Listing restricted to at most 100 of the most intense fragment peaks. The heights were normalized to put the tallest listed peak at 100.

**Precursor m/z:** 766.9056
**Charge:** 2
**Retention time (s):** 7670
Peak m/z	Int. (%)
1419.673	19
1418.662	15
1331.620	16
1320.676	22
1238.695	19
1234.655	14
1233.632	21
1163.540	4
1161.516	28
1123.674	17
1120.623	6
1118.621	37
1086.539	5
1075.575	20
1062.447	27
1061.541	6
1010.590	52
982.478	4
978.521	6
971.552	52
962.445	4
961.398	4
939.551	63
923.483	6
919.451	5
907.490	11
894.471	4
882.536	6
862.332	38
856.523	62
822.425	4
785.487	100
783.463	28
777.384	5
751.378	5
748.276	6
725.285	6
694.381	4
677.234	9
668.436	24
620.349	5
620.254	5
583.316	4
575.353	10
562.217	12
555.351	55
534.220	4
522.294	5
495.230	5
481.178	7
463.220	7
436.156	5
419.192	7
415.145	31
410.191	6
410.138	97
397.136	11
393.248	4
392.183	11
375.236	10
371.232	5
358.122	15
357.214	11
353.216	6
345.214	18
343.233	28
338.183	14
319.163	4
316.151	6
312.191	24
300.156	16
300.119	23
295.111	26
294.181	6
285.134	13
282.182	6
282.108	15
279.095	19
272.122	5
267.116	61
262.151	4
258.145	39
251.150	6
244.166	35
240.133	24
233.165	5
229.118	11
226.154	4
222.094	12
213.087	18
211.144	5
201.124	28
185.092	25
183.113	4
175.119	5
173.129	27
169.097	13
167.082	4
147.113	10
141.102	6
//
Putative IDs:
- MYDLAGVDLPLTPK (0.99)
Modifications: none
Elemental formula: C70H113N15O21S
Precursor error: +0.7 ppm
Cleavages seen: 11 of 13
Source protein: protein-glutamate O-methyltransferase (B9G79_02150, A0A1Z3N4Q1)
Location: 33-46
Taxon: Bdellovibrio bacteriovorus
Residues whose order the peaks leave open: M1-Y2, P10-L11
Marked peaks: y1 = 147.113 | y2-H2O = 226.154 | y2 = 244.166 | a2 = 267.116 | int(PLT-H2O) = 294.181 | b2 = 295.111 | int(DLA) = 300.156 | int(PLT) = 312.191 | y3 = 345.214 | int(YDL) = 392.183 | b3 = 410.138 | int(YDLA) = 463.220 | y5 = 555.351 | y6 = 668.436 | y7 = 783.463 | y8 = 882.536 | y9 = 939.551 | y10 = 1010.590 | y11 = 1123.674 | y12 = 1238.695

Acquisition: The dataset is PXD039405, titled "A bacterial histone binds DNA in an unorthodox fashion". Protease: trypsin. MS2 fragmentation method: HCD.